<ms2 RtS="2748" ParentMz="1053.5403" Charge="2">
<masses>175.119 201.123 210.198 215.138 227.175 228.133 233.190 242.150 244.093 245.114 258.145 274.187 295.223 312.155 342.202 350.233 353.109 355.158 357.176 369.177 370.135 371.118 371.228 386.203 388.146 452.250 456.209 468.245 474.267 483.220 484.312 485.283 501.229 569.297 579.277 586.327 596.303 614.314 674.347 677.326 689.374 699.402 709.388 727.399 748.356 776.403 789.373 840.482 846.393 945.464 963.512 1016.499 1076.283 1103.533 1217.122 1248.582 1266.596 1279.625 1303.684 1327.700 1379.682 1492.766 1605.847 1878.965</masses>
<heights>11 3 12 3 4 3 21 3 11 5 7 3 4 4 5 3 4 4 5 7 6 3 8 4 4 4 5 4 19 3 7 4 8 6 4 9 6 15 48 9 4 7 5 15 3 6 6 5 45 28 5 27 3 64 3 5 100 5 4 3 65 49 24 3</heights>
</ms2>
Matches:
  DQSGLLLLYSAVGDAEGLER	99%
Molecular formula: C91H148N24O33; Calculated mass: 2105.0641 Da; Error: +0.9 ppm; Bond coverage: 14 of 19; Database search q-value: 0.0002; From protein: Coatomer subunit beta' (LOC112289137, A9SAN0); Observed mass: 2105.066 Da; Order taken from the database: D1-Q2, S3-G4, A15-E16, G17-E19
Peaks accounted for: 175.119 y1; 227.175 internal LL; 228.133 internal AVG; 244.093 b2; 258.145 internal SGL; 370.135 b4-H2O; 371.118 b4-NH3; 371.228 internal SGLL; 386.203 internal QSGL; 388.146 b4; 474.267 y4; 483.220 b5-H2O; 501.229 b5; 596.303 b6-H2O; 614.314 b6; 674.347 y6; 699.402 a7; 709.388 b7-H2O; 727.399 b7; 789.373 y7; 840.482 b8; 846.393 y8; 945.464 y9; 1016.499 y10; 1103.533 y11; 1248.582 y12-H2O; 1266.596 y12; 1379.682 y13; 1492.766 y14; 1605.847 y15

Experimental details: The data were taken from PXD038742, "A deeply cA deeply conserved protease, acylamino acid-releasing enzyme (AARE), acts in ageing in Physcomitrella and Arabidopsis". The study examines the role of acylamino acid-releasing enzymes (AARE), proteases acting on oxidized proteins, in plant ageing in the moss Physcomitrella and in Arabidopsis. Proteomics here covers immunoprecipitations of Citrine-tagged PpAARE isoforms from Physcomitrella protonema to identify the tagged protein and its interaction partners, including other AARE isoforms. Digest: trypsin. Mass spectrometer: Q Exactive.